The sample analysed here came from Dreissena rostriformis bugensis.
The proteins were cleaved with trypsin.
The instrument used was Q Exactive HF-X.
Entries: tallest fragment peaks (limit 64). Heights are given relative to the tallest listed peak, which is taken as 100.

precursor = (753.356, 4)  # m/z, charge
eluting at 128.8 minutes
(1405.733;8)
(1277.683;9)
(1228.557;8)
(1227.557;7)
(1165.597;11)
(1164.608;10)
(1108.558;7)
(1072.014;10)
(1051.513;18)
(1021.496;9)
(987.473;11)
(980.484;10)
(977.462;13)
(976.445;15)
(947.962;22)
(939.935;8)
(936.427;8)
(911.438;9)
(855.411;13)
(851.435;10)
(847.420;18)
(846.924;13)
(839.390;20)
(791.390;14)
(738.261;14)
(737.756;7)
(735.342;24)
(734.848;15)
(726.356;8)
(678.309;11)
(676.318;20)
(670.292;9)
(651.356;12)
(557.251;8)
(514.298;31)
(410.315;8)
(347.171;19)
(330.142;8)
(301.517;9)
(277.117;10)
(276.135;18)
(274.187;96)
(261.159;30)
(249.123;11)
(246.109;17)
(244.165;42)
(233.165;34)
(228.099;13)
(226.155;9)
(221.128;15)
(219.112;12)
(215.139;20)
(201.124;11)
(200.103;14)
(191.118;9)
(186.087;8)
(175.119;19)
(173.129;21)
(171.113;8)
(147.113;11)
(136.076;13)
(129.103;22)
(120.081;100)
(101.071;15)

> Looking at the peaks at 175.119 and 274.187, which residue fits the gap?
gap=99.068; residue=valine (V); residue mass=99.068

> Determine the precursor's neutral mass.
3009.395 Da, from (m/z − 1.00728) × 4.

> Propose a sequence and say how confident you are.
  SGTFQAFETFGQQLLQNHHYASEDVR [confident]

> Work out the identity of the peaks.
120.081 Imm-F | 274.187 y2 | 947.962 y16++ | 676.318 y6 | 839.390 y7 | 175.119 y1 | 347.171 internal FQA | 276.135 internal FQ | 246.109 b3 | 976.445 y8 | 734.848 y12++ | 101.071 Imm-Q | 221.128 internal TF-CO | 200.103 internal QA | 791.390 y13++ | 228.099 b3-H2O | 855.411 y14++ | 136.076 Imm-Y | 219.112 internal AF | 249.123 internal TF | 678.309 y11++ | 1072.014 y18++ | 277.117 internal FE | 191.118 internal AF-CO | 1021.496 y17++ | 557.251 y9++ | 186.087 internal GQ | 1228.557 y10 isotope | 1227.557 y10
Further peaks fit a co-eluting peptide: IFVSSGAITVNNDSTVQLLAEEAHPLER/4 at m/z 753.39, with 261.159 b2 | 514.298 y4 | 651.356 y5 | 851.435 y7 | 980.484 y8 | 1051.513 y9 | 1277.683 y11 | 1405.733 y12